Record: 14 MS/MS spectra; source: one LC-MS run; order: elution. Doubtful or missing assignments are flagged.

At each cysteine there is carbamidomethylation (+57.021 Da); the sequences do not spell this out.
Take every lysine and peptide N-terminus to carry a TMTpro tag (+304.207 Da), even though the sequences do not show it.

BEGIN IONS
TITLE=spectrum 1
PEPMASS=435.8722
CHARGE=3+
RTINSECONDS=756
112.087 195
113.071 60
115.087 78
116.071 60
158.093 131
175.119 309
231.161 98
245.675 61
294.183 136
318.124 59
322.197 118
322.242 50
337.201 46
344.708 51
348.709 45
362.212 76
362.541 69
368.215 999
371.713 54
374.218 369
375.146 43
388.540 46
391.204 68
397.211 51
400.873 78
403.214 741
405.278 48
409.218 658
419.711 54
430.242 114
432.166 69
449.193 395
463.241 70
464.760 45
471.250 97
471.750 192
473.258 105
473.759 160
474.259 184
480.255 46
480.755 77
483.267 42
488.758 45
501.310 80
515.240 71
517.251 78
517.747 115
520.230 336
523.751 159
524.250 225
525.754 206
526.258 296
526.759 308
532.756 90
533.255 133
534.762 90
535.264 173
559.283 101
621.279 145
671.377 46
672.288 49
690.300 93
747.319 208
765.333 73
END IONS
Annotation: 175.119 (y1 +R); 449.193 (y4 +GGC); 520.230 (y5 +A); 621.279 (y6 +T); 231.161 (b1++ +R); 158.093 (y1-NH3); 318.124 (y2-NH3); 375.146 (y3-NH3); 432.166 (y4-NH3); 690.300 (y7-H3PO4); 747.319 (y8-H3PO4); 501.310 (b2-NH3); 294.183 (b3-H3PO4++); 344.708 (b4-H3PO4++); 403.214 (precursor-H3PO4+++); 112.087 (immonium R-NH3)
Suggested sequence: RGS(+79.97)TAGGCR (99%)
Elemental formula: C41[13C]7H86N17[15N]2O19PS
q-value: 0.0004

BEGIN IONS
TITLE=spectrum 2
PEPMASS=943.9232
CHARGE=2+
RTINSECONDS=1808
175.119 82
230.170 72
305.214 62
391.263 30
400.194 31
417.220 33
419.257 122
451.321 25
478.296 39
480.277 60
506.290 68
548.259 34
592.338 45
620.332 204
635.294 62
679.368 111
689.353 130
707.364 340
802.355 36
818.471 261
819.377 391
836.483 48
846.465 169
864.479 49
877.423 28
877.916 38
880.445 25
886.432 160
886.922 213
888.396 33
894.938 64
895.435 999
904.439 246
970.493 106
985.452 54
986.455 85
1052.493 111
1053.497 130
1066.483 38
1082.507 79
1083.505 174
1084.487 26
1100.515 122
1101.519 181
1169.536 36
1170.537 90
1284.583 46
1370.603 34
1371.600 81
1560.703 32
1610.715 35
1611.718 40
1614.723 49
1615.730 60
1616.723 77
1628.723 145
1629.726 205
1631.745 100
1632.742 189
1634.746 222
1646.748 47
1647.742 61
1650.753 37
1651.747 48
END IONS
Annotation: 175.119 (y1 +R); 417.220 (y3 +NQ); 548.259 (y4 +M); 635.294 (y5 +S); 819.377 (y7 +PS); 419.257 (b1 +N); 506.290 (b2 +S); 620.332 (b3 +N); 707.364 (b4 +S); 400.194 (y3-NH3); 802.355 (y7-NH3); 888.396 (y8-H3PO4); 985.452 (y9-H3PO4); 1082.507 (y10-H3PO4); 1169.536 (y11-H3PO4); 1370.603 (y13-H3PO4); 689.353 (b4-H2O); 970.493 (b7-H3PO4); 391.263 (a1); 478.296 (a2); 592.338 (a3); 679.368 (a4); 894.938 (precursor-H3PO4++); 305.214 (intact tag)
Suggested sequence: NSNSPPS(+79.97)PSSMNQR (95%); NSNS(+79.97)PPSPSSMNQR (5%)
These differ only in where the modification sits.
Elemental formula: C66[13C]7H121N22[15N]2O30PS
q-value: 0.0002

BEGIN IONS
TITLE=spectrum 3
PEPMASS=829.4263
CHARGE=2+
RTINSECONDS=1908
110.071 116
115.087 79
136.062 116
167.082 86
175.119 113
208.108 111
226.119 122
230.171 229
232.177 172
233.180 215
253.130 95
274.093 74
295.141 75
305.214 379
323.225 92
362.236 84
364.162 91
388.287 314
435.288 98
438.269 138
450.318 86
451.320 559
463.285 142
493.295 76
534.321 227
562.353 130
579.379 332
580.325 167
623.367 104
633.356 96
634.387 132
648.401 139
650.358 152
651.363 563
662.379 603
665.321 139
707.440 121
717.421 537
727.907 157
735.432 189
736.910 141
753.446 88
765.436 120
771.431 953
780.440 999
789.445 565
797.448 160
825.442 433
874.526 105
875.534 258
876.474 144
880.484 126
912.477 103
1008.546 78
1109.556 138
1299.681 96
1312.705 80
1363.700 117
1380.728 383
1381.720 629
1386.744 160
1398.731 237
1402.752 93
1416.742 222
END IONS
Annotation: 451.320 (y1 +K); 579.379 (y2 +Q); 362.236 (b1 +G); 463.285 (b2 +T); 534.321 (b3 +A); 662.379 (b4 +Q); 825.442 (b5 +Y); 912.477 (b6 +S); 562.353 (y2-NH3); 648.401 (y3-H3PO4); 735.432 (y4-H3PO4); 1109.556 (b8-H3PO4); 435.288 (a2); 634.387 (a4); 797.448 (a5); 780.440 (precursor-H3PO4++); 305.214 (intact tag)
Suggested sequence: GTAQYSS(+79.97)QK (99%)
Elemental formula: C56[13C]14H115N14[15N]4O25P
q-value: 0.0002

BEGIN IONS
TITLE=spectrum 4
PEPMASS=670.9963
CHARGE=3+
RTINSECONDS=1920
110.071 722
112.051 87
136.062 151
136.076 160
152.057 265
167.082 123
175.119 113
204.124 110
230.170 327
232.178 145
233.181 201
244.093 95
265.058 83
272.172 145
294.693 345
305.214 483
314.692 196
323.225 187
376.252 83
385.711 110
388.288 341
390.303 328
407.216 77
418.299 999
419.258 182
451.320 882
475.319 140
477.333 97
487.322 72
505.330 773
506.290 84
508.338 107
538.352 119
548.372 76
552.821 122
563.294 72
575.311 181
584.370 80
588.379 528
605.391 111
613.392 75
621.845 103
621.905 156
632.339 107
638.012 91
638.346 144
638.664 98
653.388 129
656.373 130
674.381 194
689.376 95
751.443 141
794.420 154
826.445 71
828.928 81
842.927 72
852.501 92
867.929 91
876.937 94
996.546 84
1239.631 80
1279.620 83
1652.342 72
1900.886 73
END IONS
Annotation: 451.320 (y1 +K); 588.379 (y2 +H); 294.693 (y2++); 751.443 (y3 +Y); 996.546 (y6 +GST); 563.294 (y7++ +E); 1239.631 (y8 +N); 419.258 (b1 +N); 506.290 (b2 +S); 575.311 (b3-H3PO4); 674.381 (b4-H3PO4); 110.071 (immonium H); 136.076 (immonium Y); 305.214 (intact tag)
Suggested sequence: NSS(+79.97)VNEGSTYHK (95%)
Elemental formula: C70[13C]14H134N19[15N]4O31P
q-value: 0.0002

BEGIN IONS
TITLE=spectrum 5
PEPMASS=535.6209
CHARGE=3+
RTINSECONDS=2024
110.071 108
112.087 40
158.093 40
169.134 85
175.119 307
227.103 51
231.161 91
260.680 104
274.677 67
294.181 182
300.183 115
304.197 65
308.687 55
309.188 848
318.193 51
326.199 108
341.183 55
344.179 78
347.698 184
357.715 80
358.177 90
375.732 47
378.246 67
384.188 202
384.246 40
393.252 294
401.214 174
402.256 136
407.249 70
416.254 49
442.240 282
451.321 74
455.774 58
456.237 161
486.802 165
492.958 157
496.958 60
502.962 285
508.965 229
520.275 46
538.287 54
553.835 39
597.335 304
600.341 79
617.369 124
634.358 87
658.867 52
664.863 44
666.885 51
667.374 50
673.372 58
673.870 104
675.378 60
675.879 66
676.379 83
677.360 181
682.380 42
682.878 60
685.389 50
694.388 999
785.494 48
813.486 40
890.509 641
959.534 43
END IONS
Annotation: 175.119 (y1 +R); 401.214 (y3 +PE); 597.335 (y5 +PV); 694.388 (y6 +P); 347.698 (y6++); 890.509 (y8 +PV); 231.161 (b1++ +R); 274.677 (b2++ +S); 358.177 (b3++ +S(+79.97)); 456.237 (b5++ +PV); 158.093 (y1-NH3); 384.188 (y3-NH3); 676.379 (y6-H2O); 677.360 (y6-NH3); 959.534 (y9-H3PO4); 617.369 (b3-H3PO4); 309.188 (b3-H3PO4++); 357.715 (b4-H3PO4++); 813.486 (b5-H3PO4); 407.249 (b5-H3PO4++); 455.774 (b6-H3PO4++); 553.835 (b8-H3PO4++); 666.885 (b10-H3PO4++); 502.962 (precursor-H3PO4+++); 227.103 (internal PE); 294.181 (internal PVP); 393.252 (internal VPPV); 520.275 (internal PPVPE); 112.087 (immonium R-NH3)
Suggested sequence: RSS(+79.97)PVPPVPER (98%)
Elemental formula: C61[13C]7H115N18[15N]2O22P

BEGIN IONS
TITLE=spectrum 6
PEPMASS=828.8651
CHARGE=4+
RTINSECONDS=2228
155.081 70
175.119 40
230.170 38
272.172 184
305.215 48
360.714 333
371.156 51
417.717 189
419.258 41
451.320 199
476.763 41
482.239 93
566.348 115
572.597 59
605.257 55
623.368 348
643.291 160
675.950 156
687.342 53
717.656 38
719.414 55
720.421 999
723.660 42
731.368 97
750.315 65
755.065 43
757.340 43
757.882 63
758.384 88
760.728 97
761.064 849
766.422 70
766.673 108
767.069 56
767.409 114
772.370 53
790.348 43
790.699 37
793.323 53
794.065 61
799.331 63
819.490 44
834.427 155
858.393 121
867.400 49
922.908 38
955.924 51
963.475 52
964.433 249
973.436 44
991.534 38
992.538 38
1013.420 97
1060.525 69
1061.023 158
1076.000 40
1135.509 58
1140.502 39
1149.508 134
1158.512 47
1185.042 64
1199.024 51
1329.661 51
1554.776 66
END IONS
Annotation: 451.320 (y1 +K); 566.348 (y2 +D); 623.368 (y3 +G); 720.421 (y4 +P); 360.714 (y4++); 819.490 (y5 +V); 834.427 (b4); 417.717 (b4++); 963.475 (b5 +E); 482.239 (b5++); 1060.525 (b6 +P); 605.257 (b12+++); 772.370 (b10-H3PO4++); 858.393 (b12-H3PO4++); 922.908 (b13-H3PO4++); 1013.420 (b14-H3PO4++); 155.081 (internal PG); 371.156 (internal PGSE); 305.215 (intact tag)
Suggested sequence: REEDEPEERS(+79.97)GDET(+79.97)PGSEVPGDK (60%); REEDEPEERS(+79.97)GDETPGS(+79.97)EVPGDK (35%)
These differ only in where the modification sits.

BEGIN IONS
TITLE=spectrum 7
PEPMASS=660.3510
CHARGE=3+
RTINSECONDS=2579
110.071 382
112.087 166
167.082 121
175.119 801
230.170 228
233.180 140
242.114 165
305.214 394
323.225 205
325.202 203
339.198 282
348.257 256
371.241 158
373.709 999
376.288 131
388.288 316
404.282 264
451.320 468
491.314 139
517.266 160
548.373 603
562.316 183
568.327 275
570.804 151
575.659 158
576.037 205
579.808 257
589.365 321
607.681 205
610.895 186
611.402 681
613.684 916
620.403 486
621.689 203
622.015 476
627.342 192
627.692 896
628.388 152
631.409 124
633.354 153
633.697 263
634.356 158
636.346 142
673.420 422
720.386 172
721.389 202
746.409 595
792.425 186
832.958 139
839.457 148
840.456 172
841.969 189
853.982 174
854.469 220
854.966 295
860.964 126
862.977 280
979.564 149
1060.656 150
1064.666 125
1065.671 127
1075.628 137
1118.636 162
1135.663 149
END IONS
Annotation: 175.119 (y1 +R); 628.388 (y5); 371.241 (y6++ +L); 1135.663 (y10); 568.327 (y10++); 339.198 (b3++ +RSE); 1118.636 (y10-NH3); 746.409 (b4-H3PO4); 373.709 (b4-H3PO4++); 570.804 (b8-H3PO4++); 627.342 (b9-H3PO4++); 853.982 (b13-H3PO4++); 627.692 (precursor-H3PO4+++); 112.087 (immonium R-NH3); 305.214 (intact tag)
Suggested sequence: RSES(+79.97)PPAELPSLRR (90%)
Elemental formula: C75[13C]7H141N24[15N]2O28P

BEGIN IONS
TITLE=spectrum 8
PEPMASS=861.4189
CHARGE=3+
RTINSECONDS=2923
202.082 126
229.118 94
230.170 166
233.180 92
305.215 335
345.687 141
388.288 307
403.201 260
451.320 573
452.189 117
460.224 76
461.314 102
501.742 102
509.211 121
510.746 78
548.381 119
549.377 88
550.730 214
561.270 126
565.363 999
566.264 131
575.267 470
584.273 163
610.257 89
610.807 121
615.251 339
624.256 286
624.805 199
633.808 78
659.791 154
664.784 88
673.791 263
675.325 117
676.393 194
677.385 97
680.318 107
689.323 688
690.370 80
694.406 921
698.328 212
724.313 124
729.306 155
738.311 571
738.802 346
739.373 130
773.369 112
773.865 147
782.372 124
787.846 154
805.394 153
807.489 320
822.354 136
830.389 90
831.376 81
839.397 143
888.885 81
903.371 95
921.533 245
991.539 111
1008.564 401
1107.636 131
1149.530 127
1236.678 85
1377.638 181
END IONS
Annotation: 451.320 (y1 +K); 565.363 (y2 +N); 694.406 (y3 +E); 807.489 (y4 +L); 921.533 (y5 +N); 1008.564 (y6 +S); 1107.636 (y7 +V); 1236.678 (y8 +E); 461.314 (b1 +R); 903.371 (b4 +CS(+79.97)D); 452.189 (b4++); 509.211 (b5++ +N); 624.256 (b7++ +TE); 673.791 (b8++ +V); 738.311 (b9++ +E); 787.846 (b10++ +V); 676.393 (y3-H2O); 677.385 (y3-NH3); 991.539 (y6-NH3); 690.370 (b3-H3PO4); 345.687 (b3-H3PO4++); 805.394 (b4-H3PO4); 403.201 (b4-H3PO4++); 460.224 (b5-H3PO4++); 510.746 (b6-H3PO4++); 550.730 (b6-H2O++); 1149.530 (b7-H3PO4); 575.267 (b7-H3PO4++); 615.251 (b7-H2O++); 624.805 (b8-H3PO4++); 664.784 (b8-H2O++); 1377.638 (b9-H3PO4); 689.323 (b9-H3PO4++); 729.306 (b9-H2O++); 782.372 (b11-H3PO4++); 822.354 (b11-H2O++); 839.397 (b12-H3PO4++); 202.082 (internal SN); 229.118 (internal EV); 305.215 (intact tag)
Suggested sequence: RCS(+79.97)DNTEVEVSNLENK (99%)
Elemental formula: C90[13C]14H175N26[15N]4O41PS

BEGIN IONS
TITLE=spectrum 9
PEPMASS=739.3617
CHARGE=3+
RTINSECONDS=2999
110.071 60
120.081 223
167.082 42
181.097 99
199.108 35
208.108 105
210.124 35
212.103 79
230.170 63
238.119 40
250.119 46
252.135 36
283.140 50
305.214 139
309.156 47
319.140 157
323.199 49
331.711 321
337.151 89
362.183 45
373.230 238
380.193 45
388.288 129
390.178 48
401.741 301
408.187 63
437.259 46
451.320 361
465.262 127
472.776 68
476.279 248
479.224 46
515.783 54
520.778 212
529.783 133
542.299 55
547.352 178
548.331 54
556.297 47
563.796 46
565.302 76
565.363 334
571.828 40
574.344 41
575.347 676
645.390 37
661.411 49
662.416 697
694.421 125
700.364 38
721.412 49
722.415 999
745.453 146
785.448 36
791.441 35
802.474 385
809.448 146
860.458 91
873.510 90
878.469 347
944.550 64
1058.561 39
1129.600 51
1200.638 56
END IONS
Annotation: 451.320 (y1 +K); 565.363 (y2 +N); 662.416 (y3 +P); 331.711 (y3++); 476.279 (b2 +GN); 575.347 (b3 +V); 722.415 (b4 +F); 809.448 (b5 +S); 548.331 (y2-NH3); 645.390 (y3-NH3); 323.199 (y3-NH3++); 745.453 (y4-H3PO4); 373.230 (y4-H3PO4++); 802.474 (y5-H3PO4); 401.741 (y5-H3PO4++); 873.510 (y6-H3PO4); 437.259 (y6-H3PO4++); 944.550 (y7-H3PO4); 472.776 (y7-H3PO4++); 571.828 (y9-H3PO4++); 791.441 (b5-H2O); 878.469 (b6-H3PO4); 547.352 (a3); 694.421 (a4); 181.097 (internal PT-H2O); 199.108 (internal PT); 212.103 (internal PN); 120.081 (immonium F); 305.214 (intact tag)
Suggested sequence: GNVFSS(+79.97)PTAAGT(+79.97)PNK (98%)
Elemental formula: C78[13C]14H150N20[15N]4O34P2
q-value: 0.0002

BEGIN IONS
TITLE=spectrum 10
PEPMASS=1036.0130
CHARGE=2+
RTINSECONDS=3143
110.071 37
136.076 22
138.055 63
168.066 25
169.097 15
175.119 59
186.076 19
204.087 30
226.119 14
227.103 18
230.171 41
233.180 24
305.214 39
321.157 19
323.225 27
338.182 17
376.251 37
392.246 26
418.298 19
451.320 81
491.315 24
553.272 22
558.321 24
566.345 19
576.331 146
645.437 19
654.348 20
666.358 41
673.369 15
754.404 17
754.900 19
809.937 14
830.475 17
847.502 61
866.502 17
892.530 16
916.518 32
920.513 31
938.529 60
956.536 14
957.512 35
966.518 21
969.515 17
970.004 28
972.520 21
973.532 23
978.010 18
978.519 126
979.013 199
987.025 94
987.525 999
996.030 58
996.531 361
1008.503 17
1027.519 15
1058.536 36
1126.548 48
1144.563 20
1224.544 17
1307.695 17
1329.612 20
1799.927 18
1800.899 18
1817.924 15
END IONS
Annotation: 175.119 (y1 +R); 338.182 (y2 +Y); 553.272 (y4 +SQ); 666.358 (y5 +L); 376.251 (b1 +A); 645.437 (b3 +LR); 847.502 (b5 +SD); 321.157 (y2-NH3); 1126.548 (y9-H3PO4); 830.475 (b5-NH3); 916.518 (b6-H3PO4); 1307.695 (b9-H3PO4); 654.348 (b9-H3PO4++); 754.404 (b11-H3PO4++); 987.025 (precursor-H3PO4++); 136.076 (immonium Y); 305.214 (intact tag); 754.900 (b11-H3PO4++ isotope)
Suggested sequence: ALRSDS(+79.97)YVELSQYR (99%)
Elemental formula: C81[13C]7H141N22[15N]2O31P
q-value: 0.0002

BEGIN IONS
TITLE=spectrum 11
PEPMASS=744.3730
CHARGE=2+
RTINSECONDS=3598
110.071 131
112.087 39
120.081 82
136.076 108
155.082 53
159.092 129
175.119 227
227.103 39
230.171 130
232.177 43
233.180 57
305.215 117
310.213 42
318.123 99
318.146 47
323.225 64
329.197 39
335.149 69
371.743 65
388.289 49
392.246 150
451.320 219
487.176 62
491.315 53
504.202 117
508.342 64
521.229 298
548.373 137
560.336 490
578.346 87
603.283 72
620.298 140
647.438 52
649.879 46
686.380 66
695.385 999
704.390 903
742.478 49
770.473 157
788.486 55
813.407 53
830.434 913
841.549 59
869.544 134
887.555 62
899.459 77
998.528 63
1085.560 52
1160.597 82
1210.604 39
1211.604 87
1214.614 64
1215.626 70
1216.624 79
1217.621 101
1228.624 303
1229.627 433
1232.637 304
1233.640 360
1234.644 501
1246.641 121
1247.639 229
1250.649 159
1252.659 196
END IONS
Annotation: 175.119 (y1 +R); 335.149 (y2 +C); 521.229 (y3 +W); 620.298 (y4 +V); 830.434 (y6 +PL); 392.246 (b1 +S); 491.315 (b2 +V); 318.123 (y2-NH3); 504.202 (y3-NH3); 813.407 (y6-NH3); 899.459 (y7-H3PO4); 998.528 (y8-H3PO4); 560.336 (b3-H3PO4); 770.473 (b5-H3PO4); 869.544 (b6-H3PO4); 695.385 (precursor-H3PO4++); 310.213 (internal PLV); 112.087 (immonium R-NH3); 159.092 (immonium W); 305.215 (intact tag)
Suggested sequence: SVS(+79.97)PLVWCR (99%)
Elemental formula: C57[13C]7H104N15[15N]2O19PS
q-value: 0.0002

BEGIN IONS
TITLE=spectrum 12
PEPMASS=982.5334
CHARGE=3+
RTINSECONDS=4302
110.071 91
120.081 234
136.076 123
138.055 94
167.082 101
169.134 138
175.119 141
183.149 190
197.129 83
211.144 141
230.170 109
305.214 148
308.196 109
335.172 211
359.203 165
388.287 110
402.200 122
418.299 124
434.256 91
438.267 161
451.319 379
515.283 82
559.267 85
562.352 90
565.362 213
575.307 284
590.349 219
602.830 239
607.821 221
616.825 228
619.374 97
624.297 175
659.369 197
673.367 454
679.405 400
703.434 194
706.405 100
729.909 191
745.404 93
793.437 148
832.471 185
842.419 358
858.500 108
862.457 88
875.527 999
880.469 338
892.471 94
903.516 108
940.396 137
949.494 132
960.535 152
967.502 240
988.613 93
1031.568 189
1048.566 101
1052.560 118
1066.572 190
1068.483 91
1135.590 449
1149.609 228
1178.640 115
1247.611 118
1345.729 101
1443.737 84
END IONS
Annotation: 451.319 (y1 +K); 565.362 (y2 +N); 679.405 (y3 +N); 875.527 (y5 +PV); 438.267 (y5++); 988.613 (y6 +L); 418.299 (b1 +L); 619.374 (b3 +SN); 706.405 (b4 +S); 793.437 (b5 +S); 880.469 (b6 +S); 967.502 (b7 +S); 1066.572 (b8 +V); 858.500 (y5-NH3); 862.457 (b6-H2O); 949.494 (b7-H2O); 1048.566 (b8-H2O); 1135.590 (b9-H3PO4); 1345.729 (b11-H3PO4); 402.200 (internal LSSN); 305.214 (intact tag)
Suggested sequence: LSNSSSSVS(+79.97)PLILSSNLPVNNK (99%)
Elemental formula: C112[13C]14H216N29[15N]4O44P
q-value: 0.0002

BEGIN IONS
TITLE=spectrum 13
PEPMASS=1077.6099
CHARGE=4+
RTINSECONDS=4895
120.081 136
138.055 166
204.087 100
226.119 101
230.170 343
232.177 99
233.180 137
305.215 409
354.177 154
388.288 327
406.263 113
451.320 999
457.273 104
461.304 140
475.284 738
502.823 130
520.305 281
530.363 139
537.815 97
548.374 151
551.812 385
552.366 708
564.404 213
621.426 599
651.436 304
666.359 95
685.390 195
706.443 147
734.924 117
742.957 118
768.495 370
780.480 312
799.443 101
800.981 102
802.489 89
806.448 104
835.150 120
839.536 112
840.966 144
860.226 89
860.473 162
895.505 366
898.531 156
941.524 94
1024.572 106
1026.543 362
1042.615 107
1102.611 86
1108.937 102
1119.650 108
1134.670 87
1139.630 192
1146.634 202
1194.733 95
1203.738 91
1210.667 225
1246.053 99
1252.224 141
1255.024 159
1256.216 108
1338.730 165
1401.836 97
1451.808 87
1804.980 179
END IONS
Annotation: 451.320 (y1 +K); 552.366 (y2 +T); 651.436 (y3 +V); 780.480 (y4 +E); 895.505 (y5 +D); 1026.543 (y6 +M); 1139.630 (y7 +L); 1210.667 (y8 +A); 1338.730 (y9 +Q); 1451.808 (y10 +I); 1804.980 (y13 +PQQ); 406.263 (b1 +T); 1102.611 (b4 +S(+79.97)PK); 551.812 (b4++); 685.390 (b7++ +PAV); 734.924 (b8++ +V); 799.443 (b9++ +E); 1252.224 (b15++); 835.150 (b15+++); 475.284 (b2-H3PO4); 502.823 (b4-H3PO4++); 800.981 (b10-H3PO4++); 840.966 (b10-H2O++); 226.119 (internal PQ); 354.177 (internal PQQ); 530.363 (internal PK); 666.359 (internal PQQIQA); 706.443 (internal TTAK); 305.215 (intact tag)
Suggested sequence: TS(+79.97)PKPAVVETVTTAKPQQIQALMDEVTK (98%)
Elemental formula: C163[13C]28H325N38[15N]8O59PS
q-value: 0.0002

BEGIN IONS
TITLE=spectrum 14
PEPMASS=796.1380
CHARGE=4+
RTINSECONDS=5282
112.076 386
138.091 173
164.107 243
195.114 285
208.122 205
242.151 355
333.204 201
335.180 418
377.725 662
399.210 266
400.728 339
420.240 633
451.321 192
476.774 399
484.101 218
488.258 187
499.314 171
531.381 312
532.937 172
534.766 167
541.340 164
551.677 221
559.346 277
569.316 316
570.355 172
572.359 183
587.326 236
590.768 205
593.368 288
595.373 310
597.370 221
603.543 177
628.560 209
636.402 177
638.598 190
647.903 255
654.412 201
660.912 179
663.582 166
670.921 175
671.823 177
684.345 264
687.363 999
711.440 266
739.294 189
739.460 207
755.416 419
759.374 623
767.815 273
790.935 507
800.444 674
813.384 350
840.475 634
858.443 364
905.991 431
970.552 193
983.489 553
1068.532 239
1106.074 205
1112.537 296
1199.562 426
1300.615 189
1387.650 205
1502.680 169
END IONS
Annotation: 399.210 (y3 +HSR); 569.316 (y5 +AV); 684.345 (y6 +D); 813.384 (y7 +E); 983.489 (y9 +GL); 1112.537 (y10 +E); 1199.562 (y11 +S); 1300.615 (y12 +T); 1387.650 (y13 +S); 1502.680 (y14 +D); 420.240 (b1 +D); 1068.532 (b7); 687.363 (b4-H3PO4); 800.444 (b5-H3PO4); 970.552 (b7-H3PO4)
Suggested sequence: DPTS(+79.97)LLGVLQAEADSTSEGLEDAVHSR (55%); DPT(+79.97)SLLGVLQAEADSTSEGLEDAVHSR (45%)
These differ only in where the modification sits.

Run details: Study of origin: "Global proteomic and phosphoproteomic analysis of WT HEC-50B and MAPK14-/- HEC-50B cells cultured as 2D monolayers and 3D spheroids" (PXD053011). The biological source of the sample is Homo sapiens. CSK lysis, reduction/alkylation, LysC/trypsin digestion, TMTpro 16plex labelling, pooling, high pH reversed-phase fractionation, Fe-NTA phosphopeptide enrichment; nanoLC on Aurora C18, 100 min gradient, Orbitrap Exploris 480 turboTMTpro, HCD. Sample conditions: strain: HEC-50B; material: cells; time: 12 days culture; extract: phosphopeptides (Fe-NTA enrichment); mixed conditions: wild type and MAPK14 knockout, 2D monolayer and 3D spheroid; fraction: 1. Digested with trypsin. Mass spectrometer: Orbitrap Exploris 480. Fragmentation method: HCD.